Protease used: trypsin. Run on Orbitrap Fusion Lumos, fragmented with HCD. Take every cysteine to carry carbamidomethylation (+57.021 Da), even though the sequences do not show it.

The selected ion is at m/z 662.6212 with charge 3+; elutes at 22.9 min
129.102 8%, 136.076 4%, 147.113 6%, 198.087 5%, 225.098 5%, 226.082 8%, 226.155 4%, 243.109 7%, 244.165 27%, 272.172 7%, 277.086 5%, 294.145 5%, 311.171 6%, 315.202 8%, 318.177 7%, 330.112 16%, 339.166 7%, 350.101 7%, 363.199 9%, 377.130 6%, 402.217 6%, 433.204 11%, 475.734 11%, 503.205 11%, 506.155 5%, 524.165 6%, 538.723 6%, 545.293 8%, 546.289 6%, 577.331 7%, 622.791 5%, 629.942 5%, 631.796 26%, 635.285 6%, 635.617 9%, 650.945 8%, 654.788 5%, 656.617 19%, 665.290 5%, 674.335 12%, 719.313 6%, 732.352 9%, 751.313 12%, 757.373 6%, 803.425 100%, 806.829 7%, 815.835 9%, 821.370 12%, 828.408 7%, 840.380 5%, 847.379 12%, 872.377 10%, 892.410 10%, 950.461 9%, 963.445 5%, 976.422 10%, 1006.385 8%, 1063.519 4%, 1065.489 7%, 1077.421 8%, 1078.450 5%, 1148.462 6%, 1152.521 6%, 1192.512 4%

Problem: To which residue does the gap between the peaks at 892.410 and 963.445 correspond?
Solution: The residue mass of alanine (A) is 71.037, which matches the gap of 71.035.

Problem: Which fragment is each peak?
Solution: 147.113 = y1 +K, 244.165 = y2 +P, 315.202 = y3 +A, 545.293 = y5 +TE, 674.335 = y6 +E, 821.370 = y7 +M[Oxidation], 892.410 = y8 +A, 963.445 = y9 +A, 1192.512 = y11 +ND, 665.290 = y12 2+ +H, 751.313 = y14 2+ +GD, 815.835 = y15 2+ +E, 872.377 = y16 2+ +L, 243.109 = b2 +QN, 129.102 = y1-H2O, 226.155 = y2-H2O, 757.373 = y7-CH4SO, 828.408 = y8-CH4SO, 719.313 = y14-CH4SO 2+, 806.829 = y15-H2O 2+, 840.380 = y16-CH4SO 2+, 225.098 = b2-H2O, 226.082 = b2-NH3, 339.166 = b3-NH3, 1006.385 = b9-NH3, 503.205 = b9-H2O 2+, 1077.421 = b10-NH3, 538.723 = b10-H2O 2+, 1148.462 = b11-NH3, 656.617 = precursor-H2O 3+

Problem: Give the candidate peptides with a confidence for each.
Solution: QNLEGDHNDAAM[Oxidation]ETEAPK - confident, 99%
Likely co-fragmented peptide: EAM[Oxidation]EDGEIDGNK, 2+, precursor 662.27. Ions: 318.177 = y3, 433.204 = y4, 546.289 = y5, 732.352 = y7, 847.379 = y8, 976.422 = y9